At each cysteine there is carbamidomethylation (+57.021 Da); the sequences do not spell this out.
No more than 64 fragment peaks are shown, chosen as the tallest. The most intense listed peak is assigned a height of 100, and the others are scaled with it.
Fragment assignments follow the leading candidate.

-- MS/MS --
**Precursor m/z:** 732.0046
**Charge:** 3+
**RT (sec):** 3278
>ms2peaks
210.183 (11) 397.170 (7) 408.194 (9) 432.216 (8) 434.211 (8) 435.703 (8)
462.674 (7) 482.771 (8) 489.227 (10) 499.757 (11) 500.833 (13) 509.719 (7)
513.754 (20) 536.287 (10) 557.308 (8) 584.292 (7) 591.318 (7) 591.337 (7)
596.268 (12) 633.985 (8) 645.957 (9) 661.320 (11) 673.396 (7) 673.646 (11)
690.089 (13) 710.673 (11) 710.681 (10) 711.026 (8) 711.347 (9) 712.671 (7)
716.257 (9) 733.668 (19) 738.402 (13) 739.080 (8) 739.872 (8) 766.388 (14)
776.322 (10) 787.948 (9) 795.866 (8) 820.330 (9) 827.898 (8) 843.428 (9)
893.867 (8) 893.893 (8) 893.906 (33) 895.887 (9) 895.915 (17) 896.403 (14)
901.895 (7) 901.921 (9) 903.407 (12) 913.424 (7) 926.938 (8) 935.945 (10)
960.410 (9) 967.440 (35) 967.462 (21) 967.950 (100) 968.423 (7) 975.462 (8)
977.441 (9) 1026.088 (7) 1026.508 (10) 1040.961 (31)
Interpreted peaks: y15(2+) at 893.91 | y16(2+) at 967.44 | y17(2+) at 1040.96 | b3 at 408.19 | b9 at 1026.51 | b9(2+) at 513.75 | y6-H2O(2+) at 397.17 | parent-CH4SO(3+) at 710.67
Possible identities:
- LM(ox)FPVEHGVIEDWM(ox)AMEK, 0.35
- LM(ox)FPVEHGVIEDWMAM(ox)EK, 0.25
These differ only in where the modification sits.

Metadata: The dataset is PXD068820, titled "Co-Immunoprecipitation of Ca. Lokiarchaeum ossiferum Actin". Sample: Candidatus Lokiarchaeum ossiferum. Experimental condition: material: formaldehyde-crosslinked cell lysate; treatment: anti-Lokiactin antibody pull-down; extract: immunoprecipitation, on-bead digest. The protease used was trypsin. Instrument = timsTOF HT.